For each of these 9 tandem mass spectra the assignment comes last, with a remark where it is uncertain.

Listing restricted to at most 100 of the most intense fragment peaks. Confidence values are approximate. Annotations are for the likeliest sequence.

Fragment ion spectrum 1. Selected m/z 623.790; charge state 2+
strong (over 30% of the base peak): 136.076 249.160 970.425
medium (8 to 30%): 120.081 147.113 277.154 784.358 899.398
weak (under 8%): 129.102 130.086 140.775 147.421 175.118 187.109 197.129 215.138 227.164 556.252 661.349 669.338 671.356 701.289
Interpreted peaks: [(175.118, "y1 +R"), (556.252, "y3 +W[+31.9898]Y"), (669.338, "y4 +L"), (784.358, "y5 +D"), (899.398, "y6 +D"), (970.425, "y7 +A"), (277.154, "b2 +YL"), (249.160, "a2"), (136.076, "imm. Y")]
Proposed sequence: YLADDLW[+31.9898]YR, probability 85%
Formula: C58H79N13O18; Calculated monoisotopic mass: 1245.5666 Da; Explained intensity: 74%; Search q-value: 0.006; Precursor neutral mass: 1245.565 Da

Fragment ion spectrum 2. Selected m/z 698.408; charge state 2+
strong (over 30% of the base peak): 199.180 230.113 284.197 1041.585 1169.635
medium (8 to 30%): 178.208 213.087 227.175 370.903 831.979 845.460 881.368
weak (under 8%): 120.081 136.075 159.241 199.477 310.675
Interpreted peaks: [(845.460, "y7"), (1041.585, "y9 +PV"), (1169.635, "y11 +GA"), (227.175, "b2 +II"), (284.197, "b3 +G"), (199.180, "a2")]
Proposed sequence: IIGAPVIELN[+0.9840]DLK, probability 75%
Precursor neutral mass: 1394.801 Da

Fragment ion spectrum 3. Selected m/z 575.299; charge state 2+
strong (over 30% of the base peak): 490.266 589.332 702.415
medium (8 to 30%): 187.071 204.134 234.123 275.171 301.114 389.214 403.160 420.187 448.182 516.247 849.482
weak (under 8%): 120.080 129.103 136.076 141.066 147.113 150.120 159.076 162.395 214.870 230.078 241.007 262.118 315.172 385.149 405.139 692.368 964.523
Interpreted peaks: [(147.113, "y1 +K"), (204.134, "y2 +G"), (275.171, "y3 +A"), (389.214, "y4 +N"), (490.266, "y5 +T"), (589.332, "y6 +V"), (702.415, "y7 +I"), (849.482, "y8 +F"), (187.071, "b2 +AN[+0.9840]"), (301.114, "b3 +N"), (448.182, "b4 +F"), (129.103, "y1-H2O"), (159.076, "a2"), (420.187, "a4"), (230.078, "int N[+0.9840]N"), (234.123, "int NF-CO"), (262.118, "int NF"), (120.080, "imm. F")]
Proposed sequence: AN[+0.9840]NFIVTNAGK, probability 95%
Formula: C50H80N14O17; Calculated monoisotopic mass: 1148.5826 Da; Explained intensity: 84%; Precursor neutral mass: 1148.583 Da

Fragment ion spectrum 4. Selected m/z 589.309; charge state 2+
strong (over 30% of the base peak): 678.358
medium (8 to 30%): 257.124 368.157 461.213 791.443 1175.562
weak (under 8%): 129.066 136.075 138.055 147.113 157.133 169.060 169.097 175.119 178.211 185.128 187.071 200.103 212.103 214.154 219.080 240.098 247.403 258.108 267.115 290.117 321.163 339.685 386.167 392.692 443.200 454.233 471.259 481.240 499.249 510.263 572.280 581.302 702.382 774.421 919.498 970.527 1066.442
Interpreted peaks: [(175.119, "y1 +R"), (510.263, "y4 +YTA"), (581.302, "y5 +A"), (678.358, "y6 +P"), (339.685, "y6^2"), (791.443, "y7 +L"), (919.498, "y8 +Q"), (187.071, "b2 +EG"), (258.108, "b3 +A"), (386.167, "b4 +Q"), (499.249, "b5 +L"), (774.421, "y7-NH3"), (169.060, "b2-H2O"), (240.098, "b3-H2O"), (368.157, "b4-H2O"), (481.240, "b5-H2O"), (471.259, "a5"), (129.066, "int GA"), (169.097, "int PA"), (200.103, "int AQ"), (257.124, "int GAQ"), (136.075, "imm. Y")]
Proposed sequence: EGAQLPAYTAR isolated at M+1, probability 90%
Formula: C51H81N15O17; Calculated monoisotopic mass: 1175.5935 Da; Explained intensity: 78%; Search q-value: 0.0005; Precursor neutral mass: 1176.603 Da (M+1 peak)

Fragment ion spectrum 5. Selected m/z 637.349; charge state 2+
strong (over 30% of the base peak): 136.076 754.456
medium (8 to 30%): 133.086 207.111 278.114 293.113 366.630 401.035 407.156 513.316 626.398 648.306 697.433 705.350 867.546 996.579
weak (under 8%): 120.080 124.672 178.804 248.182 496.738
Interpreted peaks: [(513.316, "y5"), (626.398, "y6 +L"), (697.433, "y7 +A"), (754.456, "y8 +G"), (867.546, "y9 +L"), (996.579, "y10 +E"), (278.114, "b2 +[+43.0058]-AY"), (407.156, "b3 +E"), (648.306, "b6 +LGA"), (293.113, "int YE"), (136.076, "imm. Y")]
Proposed sequence: [+43.0058]-AYELGALLAGPR, probability 85%
Formula: C57H92N16O17; Calculated monoisotopic mass: 1272.6826 Da; Explained intensity: 74%; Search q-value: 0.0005; Precursor neutral mass: 1272.683 Da

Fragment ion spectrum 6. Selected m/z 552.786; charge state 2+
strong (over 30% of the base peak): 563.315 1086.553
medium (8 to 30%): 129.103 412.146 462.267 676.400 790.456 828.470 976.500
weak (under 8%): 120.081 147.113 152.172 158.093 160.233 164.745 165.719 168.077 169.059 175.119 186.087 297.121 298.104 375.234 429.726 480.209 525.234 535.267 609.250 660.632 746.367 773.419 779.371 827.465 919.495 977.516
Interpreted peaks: [(175.119, "y1 +R"), (375.234, "y3 +SL"), (462.267, "y4 +S"), (563.315, "y5 +T"), (676.400, "y6 +I"), (919.495, "y8 +EN"), (976.500, "y9 +G"), (186.087, "b2 +QG"), (773.419, "y7-NH3"), (168.077, "b2-H2O"), (169.059, "b2-NH3"), (297.121, "b3-H2O"), (298.104, "b3-NH3"), (412.146, "b4-NH3"), (525.234, "b5-NH3"), (158.093, "a2")]
Proposed sequence: QGENITSSLR, probability 99%
Formula: C44H77N15O18; Calculated monoisotopic mass: 1103.5571 Da; Explained intensity: 48%; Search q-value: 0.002; Precursor neutral mass: 1103.557 Da; Specificity: one end was not made by the enzyme

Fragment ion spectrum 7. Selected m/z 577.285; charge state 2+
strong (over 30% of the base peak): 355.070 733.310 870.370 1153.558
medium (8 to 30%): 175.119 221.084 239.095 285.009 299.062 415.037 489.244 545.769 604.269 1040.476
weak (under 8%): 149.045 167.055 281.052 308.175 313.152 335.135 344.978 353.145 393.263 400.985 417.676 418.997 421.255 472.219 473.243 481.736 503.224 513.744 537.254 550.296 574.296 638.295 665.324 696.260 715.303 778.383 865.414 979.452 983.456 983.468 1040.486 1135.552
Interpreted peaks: [(175.119, "y1 +R"), (489.244, "y4 +AQN[+0.9840]"), (604.269, "y5 +D"), (733.310, "y6 +E"), (870.370, "y7 +H"), (983.456, "y8 +I"), (1040.476, "y9 +G"), (421.255, "b4"), (550.296, "b5 +E"), (665.324, "b6 +D"), (979.452, "b9 +AQN[+0.9840]"), (472.219, "y4-NH3"), (715.303, "y6-H2O"), (393.263, "a4"), (1153.558, "parent")]
Proposed sequence: LGIHEDAQN[+0.9840]R, probability 65% or LGIHEDAQ[+0.9840]NR, probability 30%
Precursor neutral mass: 1152.555 Da

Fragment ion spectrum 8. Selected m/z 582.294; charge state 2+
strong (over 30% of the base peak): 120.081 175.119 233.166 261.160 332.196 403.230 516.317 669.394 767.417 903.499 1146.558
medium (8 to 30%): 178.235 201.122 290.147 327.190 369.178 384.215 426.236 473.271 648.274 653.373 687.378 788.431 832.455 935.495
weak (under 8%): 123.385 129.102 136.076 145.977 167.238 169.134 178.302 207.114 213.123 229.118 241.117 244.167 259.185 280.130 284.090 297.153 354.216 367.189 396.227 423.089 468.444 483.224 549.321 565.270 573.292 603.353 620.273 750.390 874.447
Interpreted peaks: [(175.119, "y1 +R"), (290.147, "y2 +D"), (403.230, "y3 +L"), (516.317, "y4 +I"), (653.373, "y5 +H"), (327.190, "y5^2"), (767.417, "y6 +N"), (384.215, "y6^2"), (284.090, "b3 +EN[-17.0265]G"), (648.274, "b6 +INH"), (874.447, "b8 +IL"), (750.390, "y6-NH3"), (573.292, "parent-H2O^2")]
Proposed sequence: EN[-17.0265]GINHILDR, probability 70%
Precursor neutral mass: 1162.573 Da

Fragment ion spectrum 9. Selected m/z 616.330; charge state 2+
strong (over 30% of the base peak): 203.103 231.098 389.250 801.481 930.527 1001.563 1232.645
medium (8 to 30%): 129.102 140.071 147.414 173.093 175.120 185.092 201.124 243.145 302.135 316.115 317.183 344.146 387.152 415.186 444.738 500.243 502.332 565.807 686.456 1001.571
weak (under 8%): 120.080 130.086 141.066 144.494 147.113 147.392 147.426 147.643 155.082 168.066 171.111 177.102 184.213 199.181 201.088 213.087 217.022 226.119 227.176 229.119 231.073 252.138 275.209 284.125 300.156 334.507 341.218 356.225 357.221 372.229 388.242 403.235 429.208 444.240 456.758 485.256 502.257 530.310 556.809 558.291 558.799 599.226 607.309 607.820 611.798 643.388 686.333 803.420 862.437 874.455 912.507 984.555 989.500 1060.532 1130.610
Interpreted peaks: [(147.113, "y1 +K"), (275.209, "y2 +K"), (389.250, "y3 +N"), (502.332, "y4 +I"), (686.456, "y6 +AI"), (801.481, "y7 +D"), (930.527, "y8 +E"), (1001.563, "y9 +A"), (1130.610, "y10 +E"), (565.807, "y10^2"), (231.098, "b2 +TE"), (302.135, "b3 +A"), (129.102, "y1-H2O"), (130.086, "y1-NH3"), (372.229, "y3-NH3"), (456.758, "y8-H2O^2"), (213.087, "b2-H2O"), (284.125, "b3-H2O"), (599.226, "b6-H2O"), (203.103, "a2"), (607.820, "parent-NH3^2"), (173.093, "int EA-CO"), (199.181, "int II-CO"), (201.088, "int EA"), (227.176, "int II"), (243.145, "int NK"), (300.156, "int DAI"), (316.115, "int AED"), (341.218, "int IIN"), (387.152, "int AEDA")]
Proposed sequence: TEAEDAIINKK, probability 99%
Formula: C52H90N14O20; Calculated monoisotopic mass: 1230.6456 Da; Explained intensity: 62%; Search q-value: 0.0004; Precursor neutral mass: 1230.645 Da; Specificity: one end was not made by the enzyme

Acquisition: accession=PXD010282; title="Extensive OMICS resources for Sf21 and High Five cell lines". Organisms in this study: Spodoptera frugiperda and Trichoplusia ni. Digestion protease: trypsin. Fragment peaks have been charge-reduced to 1+ wherever their charge could be determined.